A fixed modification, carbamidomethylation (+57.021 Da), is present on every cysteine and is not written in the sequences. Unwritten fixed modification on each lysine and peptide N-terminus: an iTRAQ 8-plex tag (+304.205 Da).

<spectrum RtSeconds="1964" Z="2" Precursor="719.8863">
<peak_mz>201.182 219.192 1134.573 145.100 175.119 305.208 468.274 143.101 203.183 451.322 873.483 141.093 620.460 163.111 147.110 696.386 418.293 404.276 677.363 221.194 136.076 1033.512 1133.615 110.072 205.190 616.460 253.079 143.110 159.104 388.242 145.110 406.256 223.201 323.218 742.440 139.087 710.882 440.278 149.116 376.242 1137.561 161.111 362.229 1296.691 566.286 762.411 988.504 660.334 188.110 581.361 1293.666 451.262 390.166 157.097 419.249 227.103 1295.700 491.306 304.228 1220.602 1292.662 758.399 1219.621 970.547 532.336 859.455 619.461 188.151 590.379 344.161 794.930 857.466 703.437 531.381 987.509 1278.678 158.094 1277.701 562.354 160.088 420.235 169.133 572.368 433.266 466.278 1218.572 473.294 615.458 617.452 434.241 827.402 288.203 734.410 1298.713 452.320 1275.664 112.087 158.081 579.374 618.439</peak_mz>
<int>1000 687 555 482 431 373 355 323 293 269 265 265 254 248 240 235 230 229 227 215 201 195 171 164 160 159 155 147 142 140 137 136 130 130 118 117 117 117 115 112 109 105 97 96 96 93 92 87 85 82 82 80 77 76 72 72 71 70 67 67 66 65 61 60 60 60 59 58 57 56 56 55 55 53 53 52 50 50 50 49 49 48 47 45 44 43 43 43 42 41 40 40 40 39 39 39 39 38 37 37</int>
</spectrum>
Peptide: TCPVPEYIR - 99%
Modifications: only the fixed ones
Elemental formula: C57[13C]7H103N16[15N]O18S
Intensity explained: 16%
Cleavages seen: 7 of 8
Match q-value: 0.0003
Protein: Putative vitelline membrane outer layer protein 1-like (C7M84_024058, A0A423U2A3)
Location: 216-224
Taxon: Penaeus vannamei
Order not fixed by the main ion series: P3-V4
Fragment assignments: imm. R-NH3 (112.087), imm. Y (136.076), y1-NH3 (158.094), y1 (175.119), y2 (288.203), b1 (406.256), y3-NH3 (434.241), y3 (451.262), b2 (566.286), y5-NH3 (660.334), y5 (677.363), p-H2O^2 (710.882), b4 (762.411), b5 (859.455), y7 (873.483), b6 (988.504), y8 (1033.512)

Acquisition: The sample originates from Penaeus vannamei. Digestion enzyme: trypsin. Mass spectrometer: Q Exactive HF.